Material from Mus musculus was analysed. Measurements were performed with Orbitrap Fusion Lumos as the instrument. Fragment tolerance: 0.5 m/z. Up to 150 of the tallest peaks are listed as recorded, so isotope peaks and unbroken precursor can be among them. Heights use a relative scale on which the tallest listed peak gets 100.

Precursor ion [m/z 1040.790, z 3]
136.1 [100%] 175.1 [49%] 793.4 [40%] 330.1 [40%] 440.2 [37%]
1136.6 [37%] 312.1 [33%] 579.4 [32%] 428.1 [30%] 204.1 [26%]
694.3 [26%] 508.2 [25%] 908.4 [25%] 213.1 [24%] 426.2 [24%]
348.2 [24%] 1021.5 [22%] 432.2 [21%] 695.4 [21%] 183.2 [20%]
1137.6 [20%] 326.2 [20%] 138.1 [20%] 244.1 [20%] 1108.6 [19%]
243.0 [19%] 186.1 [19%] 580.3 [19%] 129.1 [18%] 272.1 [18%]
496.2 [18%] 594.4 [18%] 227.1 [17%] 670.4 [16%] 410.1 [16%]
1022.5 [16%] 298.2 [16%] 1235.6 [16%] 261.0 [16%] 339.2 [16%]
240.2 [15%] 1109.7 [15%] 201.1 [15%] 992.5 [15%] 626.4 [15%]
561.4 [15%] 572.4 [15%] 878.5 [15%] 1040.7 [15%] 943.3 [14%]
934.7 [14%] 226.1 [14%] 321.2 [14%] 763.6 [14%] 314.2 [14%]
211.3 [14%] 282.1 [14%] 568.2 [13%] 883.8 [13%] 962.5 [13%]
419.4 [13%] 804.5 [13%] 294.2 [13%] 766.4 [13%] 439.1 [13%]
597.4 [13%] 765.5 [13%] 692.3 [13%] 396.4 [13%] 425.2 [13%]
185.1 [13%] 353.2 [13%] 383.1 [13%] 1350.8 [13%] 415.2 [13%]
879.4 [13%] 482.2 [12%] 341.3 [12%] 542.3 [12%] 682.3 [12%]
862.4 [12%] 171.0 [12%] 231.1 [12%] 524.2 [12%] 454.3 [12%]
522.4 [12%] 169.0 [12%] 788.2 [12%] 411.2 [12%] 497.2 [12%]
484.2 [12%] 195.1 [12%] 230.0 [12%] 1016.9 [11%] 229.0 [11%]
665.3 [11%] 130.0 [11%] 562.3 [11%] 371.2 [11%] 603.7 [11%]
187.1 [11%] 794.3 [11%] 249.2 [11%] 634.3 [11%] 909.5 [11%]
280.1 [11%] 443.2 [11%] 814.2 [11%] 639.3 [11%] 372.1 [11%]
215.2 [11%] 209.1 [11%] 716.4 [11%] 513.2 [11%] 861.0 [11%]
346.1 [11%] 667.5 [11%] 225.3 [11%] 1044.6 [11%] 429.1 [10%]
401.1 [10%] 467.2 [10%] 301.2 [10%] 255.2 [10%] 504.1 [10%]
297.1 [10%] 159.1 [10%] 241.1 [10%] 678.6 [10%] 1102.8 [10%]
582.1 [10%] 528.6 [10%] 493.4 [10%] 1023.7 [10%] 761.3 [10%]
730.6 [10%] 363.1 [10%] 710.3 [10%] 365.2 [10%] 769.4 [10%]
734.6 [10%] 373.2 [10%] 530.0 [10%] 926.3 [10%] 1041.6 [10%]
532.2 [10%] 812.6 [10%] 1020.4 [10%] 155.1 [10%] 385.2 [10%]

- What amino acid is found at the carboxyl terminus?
  Arginine, i.e. R.

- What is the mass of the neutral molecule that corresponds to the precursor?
  The expression (m/z − 1.00728) × 3 evaluates to 3119.348 Da.

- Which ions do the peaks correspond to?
  y1: 175.1
y4: 432.2
y5: 579.4
y6: 694.3
y7: 793.4
y8: 908.4
y9: 1021.5
y10: 1136.6
y11: 1235.6
b2: 226.1
b3: 339.2
b4: 440.2
b7: 765.5
b8: 878.5
y2-H2O: 272.1
y4-NH3: 415.2
b3-H2O: 321.2
b10-H3PO4: 1108.6
y7 isotope: 794.3
y9 isotope: 1022.5
b10-H3PO4 isotope: 1109.7
y10 isotope: 1137.6

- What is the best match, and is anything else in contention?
  KPITPDLLM[Oxidation]T[Phospho]PS[Phospho]DQGDVDLDVDFAADR (99%)

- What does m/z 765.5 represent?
  The annotation at m/z 765.5 is b7, which stands for the first 7 residues (KPITPDL), charge 1+.

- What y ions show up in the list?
  y1, y4, y5, y6, y7, y8, y9, y10 and y11.

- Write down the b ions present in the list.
  b2, b3, b4, b7 and b8.